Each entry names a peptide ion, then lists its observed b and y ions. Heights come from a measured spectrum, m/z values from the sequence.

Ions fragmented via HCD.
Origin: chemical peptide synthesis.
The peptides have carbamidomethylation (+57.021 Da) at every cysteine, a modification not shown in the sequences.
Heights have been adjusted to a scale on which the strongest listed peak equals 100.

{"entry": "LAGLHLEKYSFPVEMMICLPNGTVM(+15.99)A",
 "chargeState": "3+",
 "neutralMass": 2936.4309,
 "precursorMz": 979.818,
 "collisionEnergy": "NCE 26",
 "Mz": [237.090, 242.150, 336.159, 437.206, 492.293, 494.228, 605.377, 630.343, 705.324, 728.403, 734.420, 792.925, 818.408, 858.445, 923.965, 978.438, 980.507, 1025.578, 1060.522, 1112.610, 1117.065, 1259.678, 1301.647],
 "h": [57, 4, 13, 3, 5, 5, 3, 3, 35, 4, 9, 6, 9, 12, 9, 3, 100, 4, 7, 3, 8, 9, 3],
 "assignment": ["y2", "b3", "y3", "y4", "b5", "y5", "b6", "b11(2+)", "y7", "b13(2+)", "b7", "b14(2+)", "y8", "b15(2+)", "b16(2+)", "y9", "b17(2+)", "b9", "b18(2+)", "b10", "b19(2+)", "b11", "b23(2+)"]}

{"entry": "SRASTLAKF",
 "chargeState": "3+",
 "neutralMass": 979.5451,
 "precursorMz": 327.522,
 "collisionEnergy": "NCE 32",
 "Mz": [166.086, 244.140, 294.181, 315.178, 365.218, 402.210, 478.302, 503.257],
 "h": [29, 100, 69, 39, 57, 33, 20, 55],
 "assignment": ["y1", "b2", "y2", "b3", "y3", "b4", "y4", "b5"]}

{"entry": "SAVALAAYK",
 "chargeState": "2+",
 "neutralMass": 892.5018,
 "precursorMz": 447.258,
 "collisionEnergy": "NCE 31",
 "Mz": [147.113, 159.076, 258.145, 310.176, 329.182, 368.224, 381.213, 452.250, 565.334, 636.372, 735.440, 806.477],
 "h": [38, 56, 22, 21, 7, 5, 12, 30, 51, 100, 57, 6],
 "assignment": ["y1", "b2", "b3", "y2", "b4", "y7(2+)", "y3", "y4", "y5", "y6", "y7", "y8"]}

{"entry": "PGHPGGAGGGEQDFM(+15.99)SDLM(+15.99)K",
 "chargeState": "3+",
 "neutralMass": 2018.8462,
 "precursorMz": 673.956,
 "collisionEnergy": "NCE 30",
 "Mz": [147.113, 155.081, 252.122, 287.640, 292.140, 294.148, 316.151, 344.662, 373.172, 378.667, 389.193, 407.232, 437.694, 446.215, 452.201, 501.723, 503.236, 509.715, 522.259, 559.237, 573.744, 574.273, 609.291, 631.295, 632.771, 688.316, 706.288, 723.797, 745.338, 756.327, 807.318, 863.860, 864.864, 874.380, 903.395, 1002.439, 1018.422, 1117.466, 1146.481, 1264.534],
 "h": [24, 3, 1, 4, 59, 36, 8, 12, 18, 7, 2, 27, 57, 41, 21, 38, 10, 2, 18, 100, 8, 28, 78, 21, 14, 29, 7, 2, 54, 56, 12, 2, 10, 71, 38, 15, 45, 22, 10, 5],
 "assignment": ["y1", "b2", "b6(2+)", "b7(2+)", "b3", "y2", "b8(2+)", "b9(2+)", "b10(2+)", "y6(2+)", "b4", "y3", "b11(2+)", "b5", "y7(2+)", "b12(2+)", "b6", "y8(2+)", "y4", "b13(2+)", "y9(2+)", "b7", "y5", "b8", "b14(2+)", "b9", "b15(2+)", "y13(2+)", "b10", "y6", "b17(2+)", "b18(2+)", "y17(2+)", "b11", "y7", "b12", "y8", "b13", "y9", "b14"]}

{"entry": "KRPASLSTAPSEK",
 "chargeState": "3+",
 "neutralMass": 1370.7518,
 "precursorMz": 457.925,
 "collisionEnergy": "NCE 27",
 "Mz": [147.113, 227.150, 230.624, 266.142, 270.666, 276.155, 285.203, 316.666, 327.208, 360.182, 363.187, 370.724, 421.248, 453.293, 456.767, 460.240, 505.293, 531.277, 540.325, 544.285, 548.809, 613.330, 622.336, 632.325, 653.409, 719.357, 740.441, 832.441, 841.489, 912.526],
 "h": [6, 1, 14, 5, 5, 4, 3, 5, 34, 9, 5, 18, 10, 6, 13, 100, 9, 42, 14, 2, 1, 4, 3, 44, 24, 69, 5, 2, 2, 5],
 "assignment": ["y1", "b4(2+)", "y4(2+)", "y5(2+)", "b5(2+)", "y2", "b2", "y6(2+)", "b6(2+)", "y7(2+)", "y3", "b7(2+)", "b8(2+)", "b4", "b9(2+)", "y4", "b10(2+)", "y5", "b5", "y11(2+)", "b11(2+)", "b12(2+)", "y12(2+)", "y6", "b6", "y7", "b7", "y8", "b8", "b9"]}

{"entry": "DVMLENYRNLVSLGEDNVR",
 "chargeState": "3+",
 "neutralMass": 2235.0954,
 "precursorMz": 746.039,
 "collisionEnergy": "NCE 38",
 "Mz": [175.119, 215.103, 274.187, 346.143, 388.230, 503.257, 632.300, 689.321, 767.902, 802.405, 824.924, 889.437, 889.445, 945.987, 988.506, 1011.507, 1101.590, 1135.520, 1215.633, 1248.604],
 "h": [31, 72, 5, 21, 39, 17, 5, 61, 6, 16, 18, 100, 100, 25, 20, 26, 4, 17, 5, 8],
 "assignment": ["y1", "b2", "y2", "b3", "y3", "y4", "y5", "y6", "y13(2+)", "y7", "y14(2+)", "y8", "y15(2+)", "y16(2+)", "y9", "y17(2+)", "y10", "b9", "y11", "b10"]}

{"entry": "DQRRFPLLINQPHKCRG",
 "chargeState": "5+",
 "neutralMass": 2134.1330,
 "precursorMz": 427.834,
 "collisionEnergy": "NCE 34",
 "Mz": [232.140, 244.093, 260.637, 278.651, 329.166, 352.185, 370.526, 377.693, 392.171, 400.712, 441.722, 457.254, 498.743, 513.796, 520.266, 555.285, 570.338, 611.827, 657.325, 754.378, 800.416, 882.436, 913.500, 996.479],
 "h": [3, 1, 1, 17, 22, 44, 1, 42, 16, 16, 2, 100, 31, 72, 20, 17, 6, 3, 12, 39, 1, 1, 1, 1],
 "assignment": ["y2", "b2", "y4(2+)", "b4(2+)", "y5(2+)", "b5(2+)", "y9(3+)", "y6(2+)", "y3", "b6(2+)", "y7(2+)", "b7(2+)", "y8(2+)", "b8(2+)", "y4", "y9(2+)", "b9(2+)", "y10(2+)", "y5", "y6", "b6", "y7", "b7", "y8"]}

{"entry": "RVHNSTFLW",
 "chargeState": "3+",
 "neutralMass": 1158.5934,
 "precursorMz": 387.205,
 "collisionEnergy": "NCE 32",
 "Mz": [197.121, 205.097, 254.143, 297.659, 348.183, 393.236, 507.279, 594.311, 695.358, 842.427],
 "h": [14, 80, 100, 83, 25, 52, 28, 12, 58, 59],
 "assignment": ["b3(2+)", "y1", "b4(2+)", "b5(2+)", "b6(2+)", "b3", "b4", "b5", "b6", "b7"]}

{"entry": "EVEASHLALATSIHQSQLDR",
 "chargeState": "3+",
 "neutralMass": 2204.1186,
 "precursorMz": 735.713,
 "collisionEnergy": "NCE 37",
 "Mz": [175.119, 229.118, 290.146, 358.161, 403.230, 429.198, 442.223, 498.765, 511.269, 516.230, 531.289, 542.281, 592.805, 618.321, 628.323, 653.289, 684.865, 720.384, 730.381, 746.379, 766.373, 776.926, 794.410, 837.410, 845.455, 883.438, 888.971, 950.494, 989.011, 996.522, 1021.531, 1083.554, 1184.602, 1209.611, 1255.639, 1368.723, 1439.760, 1552.844],
 "h": [61, 39, 10, 14, 7, 3, 60, 4, 3, 2, 10, 10, 9, 74, 15, 12, 10, 20, 16, 100, 16, 12, 3, 23, 7, 94, 3, 14, 3, 14, 10, 29, 25, 3, 30, 15, 22, 8],
 "assignment": ["y1", "b2", "y2", "b3", "y3", "b4", "y7(2+)", "y8(2+)", "b10(2+)", "b5", "y4", "y9(2+)", "y10(2+)", "y5", "y11(2+)", "b6", "y12(2+)", "y13(2+)", "b14(2+)", "y6", "b7", "y14(2+)", "b15(2+)", "b8", "y15(2+)", "y7", "y16(2+)", "b9", "y18(2+)", "y8", "b10", "y9", "y10", "b12", "y11", "y12", "y13", "y14"]}